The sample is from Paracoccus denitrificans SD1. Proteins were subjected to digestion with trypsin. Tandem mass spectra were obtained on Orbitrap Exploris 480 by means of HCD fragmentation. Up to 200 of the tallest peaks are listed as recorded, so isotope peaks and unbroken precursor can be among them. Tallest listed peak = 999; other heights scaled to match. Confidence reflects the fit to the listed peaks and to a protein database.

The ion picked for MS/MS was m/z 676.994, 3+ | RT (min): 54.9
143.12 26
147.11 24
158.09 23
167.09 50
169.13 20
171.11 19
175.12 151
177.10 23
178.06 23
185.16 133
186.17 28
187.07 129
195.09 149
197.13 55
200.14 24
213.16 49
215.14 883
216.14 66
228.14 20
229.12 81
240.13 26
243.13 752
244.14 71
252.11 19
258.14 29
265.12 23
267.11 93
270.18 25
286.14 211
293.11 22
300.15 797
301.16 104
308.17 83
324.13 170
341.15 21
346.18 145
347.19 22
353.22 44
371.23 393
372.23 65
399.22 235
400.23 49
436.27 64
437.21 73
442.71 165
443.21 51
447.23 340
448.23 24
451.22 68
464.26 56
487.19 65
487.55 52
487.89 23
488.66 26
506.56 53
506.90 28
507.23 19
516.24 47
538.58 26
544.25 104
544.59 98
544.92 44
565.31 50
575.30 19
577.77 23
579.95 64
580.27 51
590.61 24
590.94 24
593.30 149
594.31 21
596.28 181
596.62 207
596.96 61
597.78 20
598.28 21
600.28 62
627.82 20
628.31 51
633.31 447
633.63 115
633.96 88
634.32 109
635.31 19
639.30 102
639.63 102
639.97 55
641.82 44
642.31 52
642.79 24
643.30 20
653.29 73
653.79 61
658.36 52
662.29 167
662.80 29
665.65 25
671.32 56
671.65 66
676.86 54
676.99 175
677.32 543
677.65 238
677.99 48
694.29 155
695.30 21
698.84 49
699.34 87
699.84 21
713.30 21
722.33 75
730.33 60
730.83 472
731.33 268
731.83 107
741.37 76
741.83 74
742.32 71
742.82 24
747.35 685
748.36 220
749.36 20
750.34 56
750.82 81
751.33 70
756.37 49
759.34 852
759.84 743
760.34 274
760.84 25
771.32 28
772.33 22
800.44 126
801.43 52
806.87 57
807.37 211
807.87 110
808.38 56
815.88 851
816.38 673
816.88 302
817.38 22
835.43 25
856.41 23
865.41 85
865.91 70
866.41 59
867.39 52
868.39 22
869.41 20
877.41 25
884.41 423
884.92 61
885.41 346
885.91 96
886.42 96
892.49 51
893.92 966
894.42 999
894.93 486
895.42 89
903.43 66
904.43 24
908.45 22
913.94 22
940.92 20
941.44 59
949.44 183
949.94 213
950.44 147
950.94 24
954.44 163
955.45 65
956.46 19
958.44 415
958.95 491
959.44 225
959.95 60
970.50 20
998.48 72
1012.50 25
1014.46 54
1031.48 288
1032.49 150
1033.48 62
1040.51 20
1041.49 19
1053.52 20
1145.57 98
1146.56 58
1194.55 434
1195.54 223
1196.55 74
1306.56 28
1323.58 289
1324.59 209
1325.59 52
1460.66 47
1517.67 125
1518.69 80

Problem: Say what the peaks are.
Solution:
- y1 +R, 175.12
- y3 +GN, 346.18
- y4 +T, 447.23
- y5 +W, 633.31
- y6 +N, 747.35
- y7 +H, 884.41
- y7++, 442.71
- y8 +F, 1031.48
- y8++, 516.24
- y9 +Y, 1194.55
- y9++, 597.78
- y10 +E, 1323.58
- y10++, 662.29
- y11 +H, 1460.66
- y11++, 730.83
- y12 +G, 1517.67
- y12++, 759.34
- y13++ +I, 815.88
- y14++ +V, 865.41
- y15++ +G, 893.92
- y15+++, 596.28
- y16++ +E, 958.44
- y16+++, 639.30
- b2 +IE, 243.13
- b3 +G, 300.15
- b4 +V, 399.22
- b8, 835.43
- b11++ +YFH, 641.82
- b12++ +N, 698.84
- y1-NH3, 158.09
- y6-NH3, 730.33
- y7-NH3, 867.39
- y8-NH3, 1014.46
- y10-NH3, 1306.56
- y10-H2O++, 653.29
- y12-NH3++, 750.82
- y13-H2O++, 806.87
- y13-NH3++, 807.37
- y14-H2O++, 856.41
- y16-H2O++, 949.44
- a2, 215.14
- a4, 371.23
- parent-NH3+++, 671.32
- parent+++, 676.99
- internal IG-CO, 143.12
- internal GH-CO, 167.09
- internal IG, 171.11
- internal VI-CO, 185.16
- internal EG, 187.07
- internal GH, 195.09
- internal VI, 213.16
- internal HN, 252.11
- internal EY-CO, 265.12
- internal HE, 267.11
- internal GVI, 270.18
- internal EGV, 286.14
- internal EY, 293.11
- internal IGH, 308.17
- internal GHE, 324.13
- internal IGHE, 437.21
- internal GHEY, 487.19
- internal VI-CO isotope, 186.17
- a2 isotope, 216.14
- b2 isotope, 244.14
- b3 isotope, 301.16
- y3 isotope, 347.19
- a4 isotope, 372.23
- b4 isotope, 400.23
- y7++ isotope, 443.21
- y4 isotope, 448.23
- y15+++ isotope, 596.62
- y15+++ 2nd isotope, 596.96
- y16+++ isotope, 639.63
- y16+++ 2nd isotope, 639.97
- y10-H2O++ isotope, 653.79
- y10++ isotope, 662.80
- parent-NH3+++ isotope, 671.65
- y11++ isotope, 731.33
- y11++ 2nd isotope, 731.83
- y6 isotope, 748.36
- y6 2nd isotope, 749.36
- y12++ isotope, 759.84
- y12++ 2nd isotope, 760.34
- y12++ 3rd isotope, 760.84
- y13-NH3++ isotope, 807.87
- y13-NH3++ 2nd isotope, 808.38
- y13++ isotope, 816.38
- y13++ 2nd isotope, 816.88
- y13++ 3rd isotope, 817.38
- y14++ isotope, 865.91
- y14++ 2nd isotope, 866.41
- y7-NH3 isotope, 868.39
- y7 isotope, 885.41
- y7 2nd isotope, 886.42
- y15++ isotope, 894.42
- y15++ 2nd isotope, 894.93
- y15++ 3rd isotope, 895.42
- y16-H2O++ isotope, 949.94
- y16-H2O++ 2nd isotope, 950.44
- y16-H2O++ 3rd isotope, 950.94
- y16++ isotope, 958.95
- y16++ 2nd isotope, 959.44
- y16++ 3rd isotope, 959.95
- y8 isotope, 1032.49
- y8 2nd isotope, 1033.48
- y10 isotope, 1324.59
- y10 2nd isotope, 1325.59

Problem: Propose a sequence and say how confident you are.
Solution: IEGVIGHEYFHNWTGNR
Chance of being right: 0.99